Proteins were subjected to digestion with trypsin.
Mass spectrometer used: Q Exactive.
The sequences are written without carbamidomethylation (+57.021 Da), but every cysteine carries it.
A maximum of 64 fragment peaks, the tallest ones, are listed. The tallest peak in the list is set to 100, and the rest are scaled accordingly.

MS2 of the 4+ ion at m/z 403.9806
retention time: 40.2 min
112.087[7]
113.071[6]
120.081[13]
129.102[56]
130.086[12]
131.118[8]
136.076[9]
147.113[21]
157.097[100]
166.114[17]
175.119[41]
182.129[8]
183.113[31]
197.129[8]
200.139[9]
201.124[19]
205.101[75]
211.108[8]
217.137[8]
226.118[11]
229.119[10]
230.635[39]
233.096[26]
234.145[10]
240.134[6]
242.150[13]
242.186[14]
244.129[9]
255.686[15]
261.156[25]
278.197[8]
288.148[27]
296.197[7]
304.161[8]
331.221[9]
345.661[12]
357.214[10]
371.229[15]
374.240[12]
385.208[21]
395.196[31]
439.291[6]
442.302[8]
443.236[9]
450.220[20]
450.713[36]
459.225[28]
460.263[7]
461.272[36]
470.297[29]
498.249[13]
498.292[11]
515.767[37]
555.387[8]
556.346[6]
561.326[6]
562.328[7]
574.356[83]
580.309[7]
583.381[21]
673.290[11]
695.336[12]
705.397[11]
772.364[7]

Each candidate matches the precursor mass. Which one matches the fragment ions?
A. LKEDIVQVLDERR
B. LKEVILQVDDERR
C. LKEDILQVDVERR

The answer is B. Matched b and y ions: 8 for A, 14 for B and 7 for C.

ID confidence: confident
Matched peaks: 175.119 -> y1, 230.635 -> y3^2+, 515.767 -> y8^2+, 450.713 -> y7-NH3^2+, 395.196 -> y6^2+, 470.297 -> b4, 459.225 -> y7^2+, 288.148 -> y4^2+, 583.381 -> b5, 450.220 -> y7-H2O^2+, 166.114 -> y2^2+, 371.229 -> b3, 242.186 -> b2, 345.661 -> y5^2+, 673.290 -> y5-NH3, 357.214 -> int. KEV, 331.221 -> y2, 443.236 -> y3-NH3, 442.302 -> a4, 555.387 -> a5, 112.087 -> imm. R-NH3, 772.364 -> y6-NH3, 460.263 -> y3